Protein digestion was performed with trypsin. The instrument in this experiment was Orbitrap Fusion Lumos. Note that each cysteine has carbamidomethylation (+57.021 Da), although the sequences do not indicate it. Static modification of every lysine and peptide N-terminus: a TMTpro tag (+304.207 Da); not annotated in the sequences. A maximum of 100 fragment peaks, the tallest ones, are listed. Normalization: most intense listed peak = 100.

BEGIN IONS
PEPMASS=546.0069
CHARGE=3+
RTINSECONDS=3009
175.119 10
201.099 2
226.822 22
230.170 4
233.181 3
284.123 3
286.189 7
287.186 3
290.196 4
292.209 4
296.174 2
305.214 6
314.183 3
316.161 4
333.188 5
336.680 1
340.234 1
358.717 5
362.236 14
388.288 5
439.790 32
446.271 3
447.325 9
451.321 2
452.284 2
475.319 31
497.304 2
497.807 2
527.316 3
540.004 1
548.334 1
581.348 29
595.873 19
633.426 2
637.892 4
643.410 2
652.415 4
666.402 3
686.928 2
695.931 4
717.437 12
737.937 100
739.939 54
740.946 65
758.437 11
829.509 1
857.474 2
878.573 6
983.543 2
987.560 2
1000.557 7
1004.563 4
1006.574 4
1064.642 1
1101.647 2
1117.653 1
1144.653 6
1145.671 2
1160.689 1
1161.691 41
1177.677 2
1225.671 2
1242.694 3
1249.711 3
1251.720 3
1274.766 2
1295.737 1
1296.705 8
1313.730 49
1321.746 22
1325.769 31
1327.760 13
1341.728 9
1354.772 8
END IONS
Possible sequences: {"GIPADKISAR": "firm"}
Elemental formula: C60[13C]14H128N16[15N]4O20 | Theoretical neutral mass: 1634.9965 Da | Order not shown by the fragments: none
What each peak is: 1161.691 is y8, 439.790 is y5 2+, 475.319 is b2, 581.348 is y8 2+, 595.873 is b6 2+, 362.236 is b1, 758.437 is b5, 175.119 is y1, 447.325 is a2, 305.214 is cleaved tag, 1144.653 is y8-NH3, 878.573 is y5, 333.188 is y3, 316.161 is y3-NH3, 652.415 is b7 2+, 637.892 is y9 2+, 695.931 is b8 2+, 284.123 is int. PAD, 446.271 is y4, 643.410 is b4, 633.426 is int. KIS, 686.928 is b8-H2O 2+, 497.807 is y6 2+ isotope, 1274.766 is y9, 497.304 is y6 2+, 829.509 is int. PADKI, 540.004 is precursor-H2O 3+, 1064.642 is y7